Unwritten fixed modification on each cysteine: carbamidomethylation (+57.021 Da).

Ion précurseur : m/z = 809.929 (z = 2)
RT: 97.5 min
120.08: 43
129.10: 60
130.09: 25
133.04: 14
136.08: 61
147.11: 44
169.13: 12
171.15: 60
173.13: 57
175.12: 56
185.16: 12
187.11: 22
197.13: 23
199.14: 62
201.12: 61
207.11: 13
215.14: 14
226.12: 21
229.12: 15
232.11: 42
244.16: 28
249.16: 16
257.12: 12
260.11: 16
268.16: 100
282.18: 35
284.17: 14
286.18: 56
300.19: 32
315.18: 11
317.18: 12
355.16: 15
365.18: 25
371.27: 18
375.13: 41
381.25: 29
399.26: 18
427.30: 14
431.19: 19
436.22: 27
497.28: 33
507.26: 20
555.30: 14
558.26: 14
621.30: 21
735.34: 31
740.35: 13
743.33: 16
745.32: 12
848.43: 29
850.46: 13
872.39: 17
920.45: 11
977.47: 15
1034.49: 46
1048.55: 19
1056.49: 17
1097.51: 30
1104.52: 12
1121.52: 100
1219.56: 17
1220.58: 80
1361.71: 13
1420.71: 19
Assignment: VVSIVSGELNNAASMK
Confidence in the match: confident, 99%
Molecular formula: C68H119N19O24S
Calculated monoisotopic mass: 1617.8396 Da
Cleavages seen: 13 of 15
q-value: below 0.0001
Neutral mass: 1617.843 Da
Order not fixed by the main ion series: S14-M15
Fragment matches:
b3-H2O+ 268.16
y11+ 1121.52
y12+ 1220.58
b2+ 199.14
internal SI 201.12
y1-H2O+ 129.10
a2+ 171.15
internal SI-CO 173.13
b3+ 286.18
y10+ 1034.49
y1+ 147.11
internal VSI-H2O 282.18
internal VSI 300.19
y7+ 735.34
b4-H2O+ 381.25
y8+ 848.43
y4+ 436.22
y1-NH3+ 130.09
y3+ 365.18
internal VS 187.11
y6+ 621.30
y5+ 507.26
y14+ 1420.71
a4+ 371.27
b4+ 399.26
y9+ 977.47
internal NAA 257.12

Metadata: The origin of the sample is Schistosoma mansoni. Recorded for this sample: material: male head; time: adult, 45 days after mouse infection; sex: male. Proteolysis was carried out with trypsin.